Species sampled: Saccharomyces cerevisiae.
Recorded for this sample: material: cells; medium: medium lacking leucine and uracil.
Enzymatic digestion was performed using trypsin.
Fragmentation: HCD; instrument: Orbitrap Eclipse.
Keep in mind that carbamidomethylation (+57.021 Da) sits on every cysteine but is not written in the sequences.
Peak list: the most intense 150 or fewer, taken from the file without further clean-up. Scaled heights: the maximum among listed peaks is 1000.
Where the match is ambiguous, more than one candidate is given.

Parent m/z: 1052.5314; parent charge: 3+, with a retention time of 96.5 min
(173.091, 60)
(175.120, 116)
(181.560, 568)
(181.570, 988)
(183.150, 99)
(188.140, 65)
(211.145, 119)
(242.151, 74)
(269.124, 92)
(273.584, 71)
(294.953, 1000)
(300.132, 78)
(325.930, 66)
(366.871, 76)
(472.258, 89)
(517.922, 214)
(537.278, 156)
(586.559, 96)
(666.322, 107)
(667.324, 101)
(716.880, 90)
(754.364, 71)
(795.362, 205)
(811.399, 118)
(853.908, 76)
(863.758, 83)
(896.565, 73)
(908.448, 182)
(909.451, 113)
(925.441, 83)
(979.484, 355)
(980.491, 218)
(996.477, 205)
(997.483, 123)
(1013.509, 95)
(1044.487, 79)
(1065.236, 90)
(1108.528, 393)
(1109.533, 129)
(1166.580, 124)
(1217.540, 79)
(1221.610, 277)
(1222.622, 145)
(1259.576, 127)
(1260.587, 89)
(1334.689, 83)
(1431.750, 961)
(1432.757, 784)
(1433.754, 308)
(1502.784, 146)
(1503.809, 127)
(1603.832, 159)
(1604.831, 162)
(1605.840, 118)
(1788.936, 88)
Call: ASHSSLLDNAK(+42.01)NSNATAPLLEAIEESFQR [99%]
Elemental formula: C134H215N39O49 | Theoretical neutral mass: 3154.5531 Da | Error: +6.1 ppm | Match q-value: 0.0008 | Protein: mRNA export factor GLE1 (GLE1, Q12315) | Location: 105-133 | Organism: Saccharomyces cerevisiae
Identified fragments: 173.091 internal AT, 175.120 y1, 183.150 internal PL-CO, 211.145 internal PL, 242.151 internal AK(+42.01), 537.278 y4, 666.322 y5, 795.362 y6, 811.399 b8, 853.908 b17-H2O^2, 908.448 y7, 909.451 y7 M+1, 925.441 b9, 979.484 y8, 980.491 y8 M+1, 996.477 b10, 997.483 b10 M+1, 1108.528 y9, 1109.533 y9 M+1, 1166.580 b11, 1221.610 y10, 1222.622 y10 M+1, 1334.689 y11, 1431.750 y12, 1432.757 y12 M+1, 1433.754 y12 M+2, 1502.784 y13, 1603.832 y14, 1604.831 y14 M+1, 1605.840 y14 M+2